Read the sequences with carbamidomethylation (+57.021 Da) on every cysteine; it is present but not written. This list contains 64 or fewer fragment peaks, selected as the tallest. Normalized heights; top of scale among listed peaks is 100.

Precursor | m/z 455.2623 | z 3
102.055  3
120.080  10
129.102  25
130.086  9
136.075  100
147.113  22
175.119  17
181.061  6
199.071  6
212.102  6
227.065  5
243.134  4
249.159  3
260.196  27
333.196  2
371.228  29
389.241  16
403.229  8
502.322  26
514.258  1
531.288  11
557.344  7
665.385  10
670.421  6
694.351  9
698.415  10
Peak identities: 175.119: y1, 403.229: y3, 531.288: y4, 694.351: y5, 557.344: b5, 670.421: b6, 514.258: y4-NH3, 120.080: imm(F), 136.075: imm(Y)
Ranked matches:
- KLFPALYQLDR (very high)
Chemical formula: C65H102N16O16
Calculated mass: 1362.7660 Da
Share of listed intensity explained: 44%
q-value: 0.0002
Source protein: Glucose-6-phosphate 1-dehydrogenase (zwfA, Q88P31)
Measured neutral mass: 1362.765 Da

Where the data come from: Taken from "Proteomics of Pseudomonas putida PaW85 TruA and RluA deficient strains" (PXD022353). The sample was obtained from Pseudomonas putida KT2440. Sample details: strain: PaW85 (KT2440 isogenic); material: whole cells; genotype: truA deletion; medium: M9 glucose + casamino acids; time: mid-log phase. The proteins had been digested by trypsin. Run on LTQ Orbitrap XL.